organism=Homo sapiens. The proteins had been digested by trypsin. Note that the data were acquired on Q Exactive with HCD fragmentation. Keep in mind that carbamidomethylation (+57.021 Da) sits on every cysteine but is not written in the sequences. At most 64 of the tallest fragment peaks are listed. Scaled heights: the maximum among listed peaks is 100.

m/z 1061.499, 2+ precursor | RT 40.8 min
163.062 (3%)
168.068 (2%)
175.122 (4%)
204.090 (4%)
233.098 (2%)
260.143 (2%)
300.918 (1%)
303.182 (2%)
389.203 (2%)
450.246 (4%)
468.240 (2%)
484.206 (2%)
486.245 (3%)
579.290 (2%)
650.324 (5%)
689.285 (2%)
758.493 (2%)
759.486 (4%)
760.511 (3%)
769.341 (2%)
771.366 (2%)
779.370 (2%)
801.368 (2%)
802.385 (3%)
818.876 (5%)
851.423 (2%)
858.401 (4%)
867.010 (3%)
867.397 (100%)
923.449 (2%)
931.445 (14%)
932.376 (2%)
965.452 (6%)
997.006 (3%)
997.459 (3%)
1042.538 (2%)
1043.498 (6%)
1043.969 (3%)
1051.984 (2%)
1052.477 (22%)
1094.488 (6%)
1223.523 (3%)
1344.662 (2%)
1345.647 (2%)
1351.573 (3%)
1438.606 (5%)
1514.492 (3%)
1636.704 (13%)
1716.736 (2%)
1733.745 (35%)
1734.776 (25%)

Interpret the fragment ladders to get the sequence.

For precursor m/z 1061.499 and charge 2+: neutral mass 2120.983 Da.

Reading from the C-terminal end, the y series starts at water plus a proton (19.018):
y1 175.122: +156.104 = R
y2 303.182: +128.060 = Q
y3 450.246: +147.064 = F
y4 579.290: +129.044 = E
y5 650.324: +71.034 = A
y6 779.370: +129.046 = E
y7 965.452: +186.082 = W
y8 1094.488: +129.036 = E
y9 1223.523: +129.035 = E
y10 1351.573: +128.050 = Q
y11 1438.606: +87.033 = S
y13 1636.704: +198.098 = possibly P + T
y14 1733.745: +97.041 = P
End of the y ladder to MH+: 388.25 = a gap that this step does not resolve

Take a proton (1.007) as the start and read the b series from the N-terminus:
b ion 486.245: +485.238 = a gap that this step does not resolve
b ion 771.366: +285.121 = a gap that this step does not resolve

These steps get as far as [gap 388.25]P[gap 198.098]SQEEWEAEFQR, leaving the gaps open.

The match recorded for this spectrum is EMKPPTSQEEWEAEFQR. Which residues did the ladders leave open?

388.25 Da is EMK, whose residues add up to 388.178.
198.098 Da is PT, whose residues add up to 198.100.
The peptide's calculated mass is 2120.947 Da.

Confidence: 0.99
Labelled peaks:
175.12,y1
233.10,a2
260.14,int. MK
303.18,y2
450.25,y3
486.25,b4
579.29,y4
650.32,y5
771.37,b7
779.37,y6
818.88,y13++
858.40,y14-H2O++
867.40,y14++
931.45,y15++
965.45,y7
1052.48,p-H2O++
1094.49,y8
1223.52,y9
1351.57,y10
1438.61,y11
1636.70,y13
1716.74,y14-NH3
1733.75,y14